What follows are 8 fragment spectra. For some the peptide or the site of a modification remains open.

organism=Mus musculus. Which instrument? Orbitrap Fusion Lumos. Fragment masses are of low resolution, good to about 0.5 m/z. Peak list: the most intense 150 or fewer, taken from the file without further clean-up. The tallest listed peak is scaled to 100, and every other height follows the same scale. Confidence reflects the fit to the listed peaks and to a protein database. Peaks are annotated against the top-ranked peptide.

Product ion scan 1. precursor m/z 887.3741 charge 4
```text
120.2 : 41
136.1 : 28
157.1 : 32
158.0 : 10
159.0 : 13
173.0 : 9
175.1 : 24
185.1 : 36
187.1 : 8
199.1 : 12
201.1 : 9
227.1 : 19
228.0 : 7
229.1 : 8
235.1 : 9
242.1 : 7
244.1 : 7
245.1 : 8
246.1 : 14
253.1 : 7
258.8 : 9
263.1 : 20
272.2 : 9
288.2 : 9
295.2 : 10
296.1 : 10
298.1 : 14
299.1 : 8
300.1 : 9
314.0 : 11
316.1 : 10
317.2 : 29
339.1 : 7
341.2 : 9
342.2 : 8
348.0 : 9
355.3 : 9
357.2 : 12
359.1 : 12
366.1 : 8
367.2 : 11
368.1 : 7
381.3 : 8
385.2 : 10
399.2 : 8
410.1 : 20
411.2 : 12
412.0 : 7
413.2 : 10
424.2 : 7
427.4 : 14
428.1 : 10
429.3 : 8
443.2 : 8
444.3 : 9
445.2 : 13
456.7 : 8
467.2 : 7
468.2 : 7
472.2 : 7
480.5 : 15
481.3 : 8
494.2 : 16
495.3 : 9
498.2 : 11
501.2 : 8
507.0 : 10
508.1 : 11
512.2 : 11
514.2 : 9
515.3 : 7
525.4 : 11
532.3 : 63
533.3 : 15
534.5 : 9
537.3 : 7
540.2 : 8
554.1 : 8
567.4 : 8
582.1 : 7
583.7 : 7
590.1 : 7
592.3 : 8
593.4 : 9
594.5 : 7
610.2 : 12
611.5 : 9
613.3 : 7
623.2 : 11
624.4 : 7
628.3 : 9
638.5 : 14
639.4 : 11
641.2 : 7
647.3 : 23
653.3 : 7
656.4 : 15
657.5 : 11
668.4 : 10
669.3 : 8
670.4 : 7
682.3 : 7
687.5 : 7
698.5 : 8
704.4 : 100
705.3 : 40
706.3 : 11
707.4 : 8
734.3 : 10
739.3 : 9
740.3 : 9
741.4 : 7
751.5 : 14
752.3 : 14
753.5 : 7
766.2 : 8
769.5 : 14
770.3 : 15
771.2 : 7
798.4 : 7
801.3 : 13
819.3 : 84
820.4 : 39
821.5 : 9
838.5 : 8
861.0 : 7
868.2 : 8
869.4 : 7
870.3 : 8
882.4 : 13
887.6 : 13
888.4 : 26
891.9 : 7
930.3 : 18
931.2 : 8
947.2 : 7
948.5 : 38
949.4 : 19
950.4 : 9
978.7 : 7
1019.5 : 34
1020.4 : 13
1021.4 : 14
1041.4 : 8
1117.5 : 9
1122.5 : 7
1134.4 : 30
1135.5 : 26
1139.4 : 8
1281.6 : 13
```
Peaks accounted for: 704.4 (y7), 819.3 (y8), 532.3 (y5), 120.2 (immonium F), 705.3 (y7 13C), 820.4 (y8 13C), 948.5 (y9), 185.1 (b2), 1019.5 (y10), 157.1 (a2 or y1-H2O), 1134.4 (y11), 317.2 (y3), 1135.5 (y11 13C), 175.1 (y1), 647.3 (y6), 949.4 (y9 13C), 930.3 (y9-H2O), 656.4 (b7), 533.3 (y5 13C), 751.5 (b8-H2O), 769.5 (b8), 298.1 (b3), 246.1 (y2), 801.3 (y8-H2O), 1020.4 (y10 13C), 445.2 (y4), 1281.6 (y12), 355.3 (b4), 514.2 (y5-H2O), 300.1 (y3-NH3), 931.2 (y9-H2O 13C), 229.1 (y2-NH3), 641.2 (y12^2)
Hits:
1. ALLGTSLLLDGVES[Phospho]ES[Phospho]DEEFFDAEDGDSQAAR | 0.99
Calculated mass: 3545.4648 Da
Source protein: Intermembrane lipid transfer protein VPS13C (Vps13c, Q8BX70)
Measured neutral mass: 3545.467 Da

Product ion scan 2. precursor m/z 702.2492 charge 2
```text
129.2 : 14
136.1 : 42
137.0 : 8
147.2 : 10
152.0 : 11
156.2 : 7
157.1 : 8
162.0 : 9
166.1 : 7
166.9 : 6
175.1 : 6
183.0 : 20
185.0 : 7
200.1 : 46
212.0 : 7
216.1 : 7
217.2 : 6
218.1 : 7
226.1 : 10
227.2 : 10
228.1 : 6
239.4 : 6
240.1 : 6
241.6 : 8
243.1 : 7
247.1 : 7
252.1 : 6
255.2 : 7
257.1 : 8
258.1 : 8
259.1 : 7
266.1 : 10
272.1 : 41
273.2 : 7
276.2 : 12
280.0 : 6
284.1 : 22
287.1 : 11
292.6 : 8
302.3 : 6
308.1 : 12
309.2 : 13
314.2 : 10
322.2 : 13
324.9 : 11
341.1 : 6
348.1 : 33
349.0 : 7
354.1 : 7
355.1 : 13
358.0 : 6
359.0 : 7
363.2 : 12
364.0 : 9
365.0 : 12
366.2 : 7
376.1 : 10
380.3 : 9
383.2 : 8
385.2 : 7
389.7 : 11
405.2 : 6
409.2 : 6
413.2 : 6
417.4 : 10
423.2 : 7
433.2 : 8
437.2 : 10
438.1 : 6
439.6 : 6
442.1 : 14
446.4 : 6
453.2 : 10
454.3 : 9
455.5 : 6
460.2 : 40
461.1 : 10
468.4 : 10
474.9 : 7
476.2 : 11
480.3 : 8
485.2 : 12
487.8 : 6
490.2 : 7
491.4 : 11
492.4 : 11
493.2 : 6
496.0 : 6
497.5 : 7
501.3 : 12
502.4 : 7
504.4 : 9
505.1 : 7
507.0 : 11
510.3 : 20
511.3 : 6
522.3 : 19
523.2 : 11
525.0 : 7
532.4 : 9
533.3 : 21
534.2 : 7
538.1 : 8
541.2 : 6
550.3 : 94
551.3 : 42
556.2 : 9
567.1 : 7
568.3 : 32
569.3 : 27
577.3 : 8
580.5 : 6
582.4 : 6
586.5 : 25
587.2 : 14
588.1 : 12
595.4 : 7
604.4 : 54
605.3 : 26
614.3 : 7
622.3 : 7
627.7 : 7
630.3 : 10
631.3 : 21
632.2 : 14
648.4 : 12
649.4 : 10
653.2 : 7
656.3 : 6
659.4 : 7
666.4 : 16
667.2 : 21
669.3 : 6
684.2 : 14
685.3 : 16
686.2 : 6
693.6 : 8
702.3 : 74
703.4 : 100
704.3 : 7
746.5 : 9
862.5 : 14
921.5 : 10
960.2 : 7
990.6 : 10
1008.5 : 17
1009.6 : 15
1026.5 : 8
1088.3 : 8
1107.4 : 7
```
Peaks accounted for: no assignments
Hits: unknown
Measured neutral mass: 1402.484 Da

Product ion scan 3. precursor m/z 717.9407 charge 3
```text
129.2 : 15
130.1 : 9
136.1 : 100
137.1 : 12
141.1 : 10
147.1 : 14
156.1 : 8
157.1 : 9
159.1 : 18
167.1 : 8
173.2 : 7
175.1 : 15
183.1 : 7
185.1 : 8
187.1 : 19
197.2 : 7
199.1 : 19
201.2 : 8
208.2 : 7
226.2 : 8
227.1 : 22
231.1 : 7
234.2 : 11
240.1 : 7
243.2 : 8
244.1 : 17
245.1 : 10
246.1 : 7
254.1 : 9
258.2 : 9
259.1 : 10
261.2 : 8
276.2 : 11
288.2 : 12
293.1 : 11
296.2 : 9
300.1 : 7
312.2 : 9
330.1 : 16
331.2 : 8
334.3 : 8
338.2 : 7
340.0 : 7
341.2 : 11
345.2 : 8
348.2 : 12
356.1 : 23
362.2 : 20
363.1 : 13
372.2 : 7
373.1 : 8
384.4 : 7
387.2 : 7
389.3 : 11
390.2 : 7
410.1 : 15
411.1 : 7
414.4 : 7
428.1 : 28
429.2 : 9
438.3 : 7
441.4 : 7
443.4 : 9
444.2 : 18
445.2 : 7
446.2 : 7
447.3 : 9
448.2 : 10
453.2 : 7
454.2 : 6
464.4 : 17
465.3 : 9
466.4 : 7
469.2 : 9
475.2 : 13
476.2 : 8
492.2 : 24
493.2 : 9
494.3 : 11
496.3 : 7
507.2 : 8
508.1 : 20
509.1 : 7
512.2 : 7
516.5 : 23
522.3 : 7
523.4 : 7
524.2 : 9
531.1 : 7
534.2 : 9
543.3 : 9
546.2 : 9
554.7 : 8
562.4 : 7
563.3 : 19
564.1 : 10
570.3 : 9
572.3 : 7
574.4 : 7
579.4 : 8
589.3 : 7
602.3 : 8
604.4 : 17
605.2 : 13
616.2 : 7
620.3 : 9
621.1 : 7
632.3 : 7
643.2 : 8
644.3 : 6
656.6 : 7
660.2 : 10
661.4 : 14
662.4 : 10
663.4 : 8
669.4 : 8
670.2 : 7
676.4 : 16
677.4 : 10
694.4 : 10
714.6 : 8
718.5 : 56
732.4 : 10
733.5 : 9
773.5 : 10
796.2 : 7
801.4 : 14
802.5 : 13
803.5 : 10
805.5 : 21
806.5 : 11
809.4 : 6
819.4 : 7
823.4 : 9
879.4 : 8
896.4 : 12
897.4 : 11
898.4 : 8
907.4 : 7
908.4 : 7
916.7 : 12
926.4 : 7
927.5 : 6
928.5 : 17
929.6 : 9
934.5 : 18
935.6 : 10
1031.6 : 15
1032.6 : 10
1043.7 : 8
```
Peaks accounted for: 492.2 (y4), 516.5 (y9^2), 805.5 (y7), 187.1 (b2), 563.3 (y5), 159.1 (a2), 934.5 (y8), 676.4 (y6), 1031.6 (y9), 129.2 (y1-H2O), 147.1 (y1), 475.2 (y4-NH3), 896.4 (y15^2), 389.3 (y3), 276.2 (y2), 806.5 (y7 13C), 1032.6 (y9 13C), 935.6 (y8 13C), 259.1 (y2-NH3), 493.2 (y4 13C), 258.2 (y2-H2O), 546.2 (y5-NH3), 512.2 (b10-H3PO4^2)
Hits:
1. GESSAS[Phospho]S[Phospho]PEEPEEIACLEK | 0.30
2. GESS[Phospho]ASS[Phospho]PEEPEEIACLEK | 0.25
3. GES[Phospho]SASS[Phospho]PEEPEEIACLEK | 0.20
4. GES[Phospho]S[Phospho]ASSPEEPEEIACLEK | 0.10
Source protein: A-kinase anchor protein 12 (Akap12, Q9WTQ5)
Measured neutral mass: 2150.800 Da

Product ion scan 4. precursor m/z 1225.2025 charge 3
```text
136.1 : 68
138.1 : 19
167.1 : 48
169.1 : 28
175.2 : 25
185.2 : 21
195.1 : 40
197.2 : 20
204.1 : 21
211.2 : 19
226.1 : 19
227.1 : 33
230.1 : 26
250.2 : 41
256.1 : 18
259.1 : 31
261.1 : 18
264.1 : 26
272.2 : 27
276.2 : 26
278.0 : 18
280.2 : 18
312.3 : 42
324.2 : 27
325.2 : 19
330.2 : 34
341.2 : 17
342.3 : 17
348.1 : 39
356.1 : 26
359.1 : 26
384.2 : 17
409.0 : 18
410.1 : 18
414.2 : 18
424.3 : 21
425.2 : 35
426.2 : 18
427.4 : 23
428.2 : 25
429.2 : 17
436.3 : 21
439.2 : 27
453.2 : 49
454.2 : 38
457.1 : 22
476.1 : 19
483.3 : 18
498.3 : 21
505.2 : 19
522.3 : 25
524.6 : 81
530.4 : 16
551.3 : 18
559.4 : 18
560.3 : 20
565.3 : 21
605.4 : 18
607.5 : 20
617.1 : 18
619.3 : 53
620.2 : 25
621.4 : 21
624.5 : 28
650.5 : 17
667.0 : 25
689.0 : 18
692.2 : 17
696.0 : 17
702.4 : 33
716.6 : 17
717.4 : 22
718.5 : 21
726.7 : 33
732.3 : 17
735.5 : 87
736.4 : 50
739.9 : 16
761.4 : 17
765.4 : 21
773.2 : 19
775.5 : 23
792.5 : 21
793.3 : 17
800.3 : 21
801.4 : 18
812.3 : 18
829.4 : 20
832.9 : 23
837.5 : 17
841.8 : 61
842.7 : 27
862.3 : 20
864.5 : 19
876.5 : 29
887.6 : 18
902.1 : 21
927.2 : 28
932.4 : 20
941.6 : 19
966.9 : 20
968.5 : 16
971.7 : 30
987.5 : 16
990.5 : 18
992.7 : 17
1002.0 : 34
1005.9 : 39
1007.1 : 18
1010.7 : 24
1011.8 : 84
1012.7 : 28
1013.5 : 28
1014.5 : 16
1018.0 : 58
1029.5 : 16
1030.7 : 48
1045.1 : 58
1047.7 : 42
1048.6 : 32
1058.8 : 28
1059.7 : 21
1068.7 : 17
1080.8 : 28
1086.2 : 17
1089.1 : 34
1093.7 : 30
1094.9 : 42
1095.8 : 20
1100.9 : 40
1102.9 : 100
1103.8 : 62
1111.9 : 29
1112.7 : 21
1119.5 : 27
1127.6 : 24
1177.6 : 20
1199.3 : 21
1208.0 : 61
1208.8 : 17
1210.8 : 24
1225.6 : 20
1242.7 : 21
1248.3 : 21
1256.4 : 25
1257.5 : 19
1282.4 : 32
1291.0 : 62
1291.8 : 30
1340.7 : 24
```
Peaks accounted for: no assignments
Hits: unknown
Measured neutral mass: 3672.586 Da

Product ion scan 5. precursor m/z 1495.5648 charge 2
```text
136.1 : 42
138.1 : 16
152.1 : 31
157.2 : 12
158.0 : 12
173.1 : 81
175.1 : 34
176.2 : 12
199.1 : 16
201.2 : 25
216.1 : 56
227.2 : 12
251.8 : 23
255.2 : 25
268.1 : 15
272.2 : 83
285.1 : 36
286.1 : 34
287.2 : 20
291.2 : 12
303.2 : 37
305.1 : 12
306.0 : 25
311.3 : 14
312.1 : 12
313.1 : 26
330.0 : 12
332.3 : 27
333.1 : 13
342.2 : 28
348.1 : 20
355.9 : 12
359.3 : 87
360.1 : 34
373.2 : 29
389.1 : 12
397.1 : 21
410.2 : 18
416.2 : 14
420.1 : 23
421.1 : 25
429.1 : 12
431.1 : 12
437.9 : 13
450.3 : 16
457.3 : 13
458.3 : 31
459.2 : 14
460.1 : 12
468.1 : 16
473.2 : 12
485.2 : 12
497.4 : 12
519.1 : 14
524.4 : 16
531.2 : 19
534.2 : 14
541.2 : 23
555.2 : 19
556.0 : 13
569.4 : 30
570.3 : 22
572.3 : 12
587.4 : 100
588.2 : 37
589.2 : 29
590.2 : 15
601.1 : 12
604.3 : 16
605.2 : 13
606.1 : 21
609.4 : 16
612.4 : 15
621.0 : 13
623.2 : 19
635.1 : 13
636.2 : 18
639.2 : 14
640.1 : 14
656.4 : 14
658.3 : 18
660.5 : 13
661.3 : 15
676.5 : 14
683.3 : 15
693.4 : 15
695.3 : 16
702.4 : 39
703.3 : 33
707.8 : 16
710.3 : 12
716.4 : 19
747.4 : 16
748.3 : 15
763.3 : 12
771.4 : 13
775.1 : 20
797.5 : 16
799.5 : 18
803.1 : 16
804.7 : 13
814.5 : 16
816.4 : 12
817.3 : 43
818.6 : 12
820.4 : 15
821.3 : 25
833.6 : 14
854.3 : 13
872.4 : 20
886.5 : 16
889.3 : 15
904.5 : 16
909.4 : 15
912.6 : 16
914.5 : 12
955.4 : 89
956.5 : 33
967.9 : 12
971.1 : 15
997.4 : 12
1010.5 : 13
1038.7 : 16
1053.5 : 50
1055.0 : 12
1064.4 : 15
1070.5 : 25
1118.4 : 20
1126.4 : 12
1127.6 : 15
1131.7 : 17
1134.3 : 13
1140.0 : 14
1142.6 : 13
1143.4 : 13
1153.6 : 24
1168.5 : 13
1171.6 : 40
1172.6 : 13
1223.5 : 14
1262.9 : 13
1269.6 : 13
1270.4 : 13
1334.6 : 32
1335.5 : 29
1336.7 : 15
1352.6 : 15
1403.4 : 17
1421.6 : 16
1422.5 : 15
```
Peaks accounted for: no assignments
Hits: unknown
Measured neutral mass: 2989.115 Da

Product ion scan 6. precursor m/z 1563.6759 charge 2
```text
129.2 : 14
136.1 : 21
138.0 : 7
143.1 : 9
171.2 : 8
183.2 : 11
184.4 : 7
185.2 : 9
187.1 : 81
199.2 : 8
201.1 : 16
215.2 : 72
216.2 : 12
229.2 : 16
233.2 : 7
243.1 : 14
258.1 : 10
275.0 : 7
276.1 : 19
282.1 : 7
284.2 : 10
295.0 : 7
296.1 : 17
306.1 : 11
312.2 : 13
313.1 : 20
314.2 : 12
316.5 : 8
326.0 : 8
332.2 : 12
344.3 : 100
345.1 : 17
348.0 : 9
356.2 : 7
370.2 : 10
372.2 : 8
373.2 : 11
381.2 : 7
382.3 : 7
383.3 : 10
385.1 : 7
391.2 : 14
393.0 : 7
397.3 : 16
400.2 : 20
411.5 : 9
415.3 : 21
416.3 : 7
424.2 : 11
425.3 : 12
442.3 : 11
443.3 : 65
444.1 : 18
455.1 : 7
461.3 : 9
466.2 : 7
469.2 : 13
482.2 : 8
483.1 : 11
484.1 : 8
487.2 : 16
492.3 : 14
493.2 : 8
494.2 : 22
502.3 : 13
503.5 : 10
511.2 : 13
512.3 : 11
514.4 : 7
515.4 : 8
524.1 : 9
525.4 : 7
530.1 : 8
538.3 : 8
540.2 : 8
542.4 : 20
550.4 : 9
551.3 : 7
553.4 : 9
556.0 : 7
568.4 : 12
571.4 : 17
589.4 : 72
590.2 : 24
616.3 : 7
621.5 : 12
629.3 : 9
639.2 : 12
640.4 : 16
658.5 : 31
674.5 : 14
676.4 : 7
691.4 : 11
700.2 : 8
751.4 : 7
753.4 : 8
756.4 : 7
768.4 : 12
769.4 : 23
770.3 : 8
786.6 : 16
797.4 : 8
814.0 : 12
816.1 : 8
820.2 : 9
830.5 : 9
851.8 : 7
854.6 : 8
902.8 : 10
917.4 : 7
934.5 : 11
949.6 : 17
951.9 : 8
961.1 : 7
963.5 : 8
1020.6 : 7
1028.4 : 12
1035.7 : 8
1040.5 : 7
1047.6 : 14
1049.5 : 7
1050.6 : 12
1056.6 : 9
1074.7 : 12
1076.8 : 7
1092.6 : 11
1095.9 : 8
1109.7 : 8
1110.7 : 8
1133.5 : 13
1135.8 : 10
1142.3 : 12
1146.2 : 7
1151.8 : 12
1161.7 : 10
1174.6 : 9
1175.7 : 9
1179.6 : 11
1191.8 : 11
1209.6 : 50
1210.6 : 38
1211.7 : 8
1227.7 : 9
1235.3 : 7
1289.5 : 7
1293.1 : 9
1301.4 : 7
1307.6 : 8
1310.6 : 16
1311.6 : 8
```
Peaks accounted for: no assignments
Hits: unknown
Measured neutral mass: 3125.337 Da

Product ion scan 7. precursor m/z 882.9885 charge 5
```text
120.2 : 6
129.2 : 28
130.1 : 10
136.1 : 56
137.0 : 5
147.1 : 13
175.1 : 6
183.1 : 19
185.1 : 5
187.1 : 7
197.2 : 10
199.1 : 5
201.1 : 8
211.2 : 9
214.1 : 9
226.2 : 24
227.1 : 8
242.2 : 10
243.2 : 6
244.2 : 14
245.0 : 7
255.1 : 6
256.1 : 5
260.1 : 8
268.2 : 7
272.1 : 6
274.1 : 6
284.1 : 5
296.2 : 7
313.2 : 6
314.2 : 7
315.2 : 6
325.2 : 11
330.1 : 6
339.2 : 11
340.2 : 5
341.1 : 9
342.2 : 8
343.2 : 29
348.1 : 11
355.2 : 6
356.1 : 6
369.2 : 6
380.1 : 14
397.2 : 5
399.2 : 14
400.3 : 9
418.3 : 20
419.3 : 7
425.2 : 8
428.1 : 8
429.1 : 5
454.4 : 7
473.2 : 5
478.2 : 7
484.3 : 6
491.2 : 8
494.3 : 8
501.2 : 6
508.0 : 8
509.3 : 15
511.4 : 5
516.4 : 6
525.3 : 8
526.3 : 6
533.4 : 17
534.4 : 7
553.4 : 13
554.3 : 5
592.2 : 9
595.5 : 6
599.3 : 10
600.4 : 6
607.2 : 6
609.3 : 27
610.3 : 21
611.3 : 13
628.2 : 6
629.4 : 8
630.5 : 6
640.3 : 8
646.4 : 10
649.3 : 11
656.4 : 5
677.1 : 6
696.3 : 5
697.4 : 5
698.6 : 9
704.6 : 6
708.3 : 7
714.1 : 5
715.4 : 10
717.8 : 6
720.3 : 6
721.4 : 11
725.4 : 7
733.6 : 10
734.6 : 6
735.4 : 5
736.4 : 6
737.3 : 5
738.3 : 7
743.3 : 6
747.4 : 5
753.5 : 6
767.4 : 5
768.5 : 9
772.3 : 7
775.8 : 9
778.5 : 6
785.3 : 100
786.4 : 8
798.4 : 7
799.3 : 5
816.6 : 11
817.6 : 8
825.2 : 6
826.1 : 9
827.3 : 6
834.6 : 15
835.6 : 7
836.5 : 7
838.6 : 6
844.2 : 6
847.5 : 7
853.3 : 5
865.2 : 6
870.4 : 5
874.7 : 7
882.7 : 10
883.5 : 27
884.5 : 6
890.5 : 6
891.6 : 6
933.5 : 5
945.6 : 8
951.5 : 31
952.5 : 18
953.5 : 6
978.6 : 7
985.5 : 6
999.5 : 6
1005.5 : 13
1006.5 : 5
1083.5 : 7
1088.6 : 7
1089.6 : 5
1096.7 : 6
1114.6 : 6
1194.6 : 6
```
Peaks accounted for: 136.1 (immonium Y), 951.5 (b9), 343.2 (b3), 129.2 (y1-H2O), 226.2 (b2-H2O), 418.3 (y4), 952.5 (b9 13C), 533.4 (y5), 834.6 (y8), 244.2 (b2), 147.1 (y1), 553.4 (b5), 325.2 (b3-H2O), 242.2 (y2-H2O), 646.4 (y6), 260.1 (y2), 836.5 (b8), 1088.6 (y11-H3PO4), 419.3 (y4 13C), 835.6 (y8 13C), 534.4 (y5 13C), 554.3 (b5 13C), 1089.6 (y11-H3PO4 13C)
Hits:
1. KDVPLGPEDPKEEDGSFDYS[Phospho]DEDNKPLQGS[Phospho]QTSLDGTIK | 0.30
2. KDVPLGPEDPKEEDGS[Phospho]FDYS[Phospho]DEDNKPLQGSQTSLDGTIK | 0.25
3. KDVPLGPEDPKEEDGSFDY[Phospho]S[Phospho]DEDNKPLQGSQTSLDGTIK | 0.15
4. KDVPLGPEDPKEEDGSFDY[Phospho]SDEDNKPLQGS[Phospho]QTSLDGTIK | 0.10
5. something unlisted | 0.20
Measured neutral mass: 4409.906 Da

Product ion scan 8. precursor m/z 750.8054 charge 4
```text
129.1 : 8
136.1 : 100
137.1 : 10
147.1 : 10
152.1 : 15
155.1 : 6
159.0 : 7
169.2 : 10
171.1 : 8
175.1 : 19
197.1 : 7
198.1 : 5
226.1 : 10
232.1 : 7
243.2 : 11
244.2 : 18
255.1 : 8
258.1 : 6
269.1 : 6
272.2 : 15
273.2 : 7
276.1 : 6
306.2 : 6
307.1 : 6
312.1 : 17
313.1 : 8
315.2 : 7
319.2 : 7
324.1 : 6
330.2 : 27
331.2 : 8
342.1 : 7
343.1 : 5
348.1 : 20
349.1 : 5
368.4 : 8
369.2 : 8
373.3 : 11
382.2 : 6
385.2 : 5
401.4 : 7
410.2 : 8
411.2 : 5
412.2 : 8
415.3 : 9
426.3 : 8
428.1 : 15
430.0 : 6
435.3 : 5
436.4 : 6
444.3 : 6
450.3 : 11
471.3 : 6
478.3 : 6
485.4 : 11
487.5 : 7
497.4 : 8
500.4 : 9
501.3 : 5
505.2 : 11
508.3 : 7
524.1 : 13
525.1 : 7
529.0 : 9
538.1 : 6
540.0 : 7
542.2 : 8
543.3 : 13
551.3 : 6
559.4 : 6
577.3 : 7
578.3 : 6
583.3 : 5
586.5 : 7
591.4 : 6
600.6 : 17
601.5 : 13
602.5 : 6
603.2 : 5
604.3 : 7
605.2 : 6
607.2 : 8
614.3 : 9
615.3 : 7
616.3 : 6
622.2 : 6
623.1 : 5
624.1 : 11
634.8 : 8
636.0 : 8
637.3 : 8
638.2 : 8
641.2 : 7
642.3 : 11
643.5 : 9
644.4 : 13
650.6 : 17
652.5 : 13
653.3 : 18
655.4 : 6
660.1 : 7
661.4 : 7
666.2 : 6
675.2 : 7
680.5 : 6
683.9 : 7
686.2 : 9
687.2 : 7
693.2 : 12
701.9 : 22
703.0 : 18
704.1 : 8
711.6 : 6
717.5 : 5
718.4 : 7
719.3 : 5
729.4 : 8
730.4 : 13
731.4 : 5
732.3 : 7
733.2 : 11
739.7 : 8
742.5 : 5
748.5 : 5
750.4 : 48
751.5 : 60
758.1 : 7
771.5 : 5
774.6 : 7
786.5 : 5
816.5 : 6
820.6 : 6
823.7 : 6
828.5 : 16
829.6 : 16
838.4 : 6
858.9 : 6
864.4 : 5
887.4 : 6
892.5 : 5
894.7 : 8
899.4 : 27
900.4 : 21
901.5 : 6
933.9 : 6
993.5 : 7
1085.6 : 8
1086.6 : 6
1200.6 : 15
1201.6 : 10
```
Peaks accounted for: 899.4 (y9), 348.1 (b3-H2O), 175.1 (y1), 650.6 (y13^2), 828.5 (y8), 1200.6 (y12), 543.3 (y11^2), 642.3 (y6), 505.2 (y5), 450.3 (y9^2), 1201.6 (y12 13C), 1085.6 (y11), 171.1 (b2-H3PO4), 319.2 (y3), 232.1 (y2), 269.1 (b2), 1086.6 (y11 13C)
Hits:
1. TS[Phospho]PADHGGS[Phospho]VGSESGGSAVDSVAGEHSVSGR | 0.60
2. TS[Phospho]PADHGGSVGS[Phospho]ESGGSAVDSVAGEHSVSGR | 0.20
3. T[Phospho]SPADHGGS[Phospho]VGSESGGSAVDSVAGEHSVSGR | 0.05
4. something unlisted | 0.15
Source protein: E3 ubiquitin-protein ligase UBR4 (Ubr4, A2AN08)
Measured neutral mass: 2999.192 Da